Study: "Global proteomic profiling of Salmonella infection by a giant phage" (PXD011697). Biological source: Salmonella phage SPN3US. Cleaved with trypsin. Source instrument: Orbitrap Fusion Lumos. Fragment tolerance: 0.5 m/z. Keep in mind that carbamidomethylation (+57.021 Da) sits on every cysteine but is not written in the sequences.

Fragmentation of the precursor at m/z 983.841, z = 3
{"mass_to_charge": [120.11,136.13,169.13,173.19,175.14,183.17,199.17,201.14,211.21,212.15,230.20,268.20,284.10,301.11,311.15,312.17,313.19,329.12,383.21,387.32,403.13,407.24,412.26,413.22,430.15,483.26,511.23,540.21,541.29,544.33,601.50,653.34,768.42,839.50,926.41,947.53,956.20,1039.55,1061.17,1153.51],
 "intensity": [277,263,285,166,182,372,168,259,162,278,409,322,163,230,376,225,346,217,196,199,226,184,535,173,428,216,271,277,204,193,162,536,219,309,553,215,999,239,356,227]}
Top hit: VTQTVNDAPLPVAFETLNLSADLHNNR (0.99)
PTMs: none
Monoisotopic mass: 2948.4992 Da
Intensity explained: 62%
Residues whose order the peaks leave open: V1-T2, V5-A8, P9-L17, N18-S20
Fragment matches: 120.11 is immonium F | 173.19 is a2 | 175.14 is y1 | 183.17 is b2-H2O | 201.14 is b2 | 301.11 is a3 | 311.15 is b3-H2O | 329.12 is b3 | 403.13 is y3 | 412.26 is b4-H2O | 430.15 is b4 | 511.23 is b5-H2O | 540.21 is y4 | 653.34 is y5 | 768.42 is y6 | 839.50 is y7 | 926.41 is y8 or b9 | 956.20 is y17(2+) or b18(2+) | 1039.55 is y9 or b10 | 1061.17 is y19(2+) | 1153.51 is y10